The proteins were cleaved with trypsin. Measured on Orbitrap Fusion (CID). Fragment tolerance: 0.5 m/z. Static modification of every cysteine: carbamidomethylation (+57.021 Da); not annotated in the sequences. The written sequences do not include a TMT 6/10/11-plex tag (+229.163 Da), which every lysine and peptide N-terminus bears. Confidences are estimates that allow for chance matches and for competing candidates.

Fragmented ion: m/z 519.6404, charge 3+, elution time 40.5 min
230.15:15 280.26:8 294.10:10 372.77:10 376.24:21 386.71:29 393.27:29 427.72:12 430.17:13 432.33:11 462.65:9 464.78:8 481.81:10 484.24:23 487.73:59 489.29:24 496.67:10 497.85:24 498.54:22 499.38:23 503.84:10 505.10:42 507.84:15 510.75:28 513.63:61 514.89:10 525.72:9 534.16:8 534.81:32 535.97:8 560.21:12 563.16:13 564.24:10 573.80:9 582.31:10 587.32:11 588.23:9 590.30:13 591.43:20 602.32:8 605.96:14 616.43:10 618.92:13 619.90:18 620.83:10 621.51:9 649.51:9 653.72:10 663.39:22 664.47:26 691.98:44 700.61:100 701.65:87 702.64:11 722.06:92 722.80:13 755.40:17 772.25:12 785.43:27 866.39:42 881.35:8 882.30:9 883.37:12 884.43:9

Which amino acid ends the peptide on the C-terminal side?
Arginine, i.e. R.

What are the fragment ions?
* 432.33 = y4
* 560.21 = y5
* 785.43 = y7
* 393.27 = y7^2
* 430.17 = b2
* 616.43 = b4
* 386.71 = b5^2
* 619.90 = b9^2
* 663.39 = b10^2
* 691.98 = b11^2
* 489.29 = a3
* 499.38 = b7^2 or b3-18
* 513.63 = prec-18^3

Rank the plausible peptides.
  SISVRPQQLSGR | 99%

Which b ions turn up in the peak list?
b2, b4, b5, b9, b10 and b11.

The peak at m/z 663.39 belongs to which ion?
Ion: b10^2. m/z: 663.39. Corresponds to the first 10 residues (SISVRPQQLS), charge 2+.